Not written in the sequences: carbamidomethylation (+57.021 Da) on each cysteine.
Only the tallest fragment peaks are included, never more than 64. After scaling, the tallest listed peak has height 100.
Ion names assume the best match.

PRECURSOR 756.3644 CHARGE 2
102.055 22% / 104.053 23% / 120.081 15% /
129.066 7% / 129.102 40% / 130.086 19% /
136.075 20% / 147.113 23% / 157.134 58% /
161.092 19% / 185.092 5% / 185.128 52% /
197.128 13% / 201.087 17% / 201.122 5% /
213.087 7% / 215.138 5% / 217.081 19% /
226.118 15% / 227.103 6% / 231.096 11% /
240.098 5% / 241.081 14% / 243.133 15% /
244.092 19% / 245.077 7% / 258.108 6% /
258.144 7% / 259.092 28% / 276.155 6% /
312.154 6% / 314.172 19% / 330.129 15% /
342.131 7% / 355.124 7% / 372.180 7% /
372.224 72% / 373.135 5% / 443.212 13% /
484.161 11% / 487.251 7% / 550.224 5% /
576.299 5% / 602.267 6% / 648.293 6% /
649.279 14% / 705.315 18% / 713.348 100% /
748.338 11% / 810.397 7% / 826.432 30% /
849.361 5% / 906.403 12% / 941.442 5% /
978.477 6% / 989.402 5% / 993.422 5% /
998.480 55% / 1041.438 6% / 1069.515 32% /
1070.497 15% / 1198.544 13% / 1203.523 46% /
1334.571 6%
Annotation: 147.113 y1+; 372.224 y3+; 487.251 y4+; 713.348 y6+; 826.432 y7+; 998.480 y9+; 1069.515 y10+; 185.128 b2+; 314.172 b3+; 443.212 b4+; 129.102 y1-H2O+; 130.086 y1-NH3+; 258.144 y2-NH3+; 157.134 a2+; 129.066 internal-AG; 185.092 internal-DP-CO; 201.087 internal-EA; 213.087 internal-DP; 215.138 internal-LE-CO; 217.081 internal-ED-CO; 226.118 internal-PQ; 227.103 internal-PE; 231.096 internal-EE-CO; 240.098 internal-EAG-H2O; 241.081 internal-EE-H2O; 243.133 internal-LE; 244.092 internal-AGD; 245.077 internal-ED; 258.108 internal-EAG; 259.092 internal-EE; 330.129 internal-EEA; 342.131 internal-PED; 373.135 internal-EAGD; 102.055 E immonium
Top candidate: ALEEAGDLPEDPQK 99%
Elemental formula: C64H102N16O26
Calculated mass: 1510.7151 Da
Mass error: -0.6 ppm
Explained intensity: 70%
Backbone bonds with an ion: 9 of 13
Source protein: Solute carrier family 38 member 10 (SLC38A10, Q9HBR0)
Organism: Homo sapiens
Observed mass: 1510.714 Da

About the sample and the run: organism=Homo sapiens. Fragmentation mode: HCD.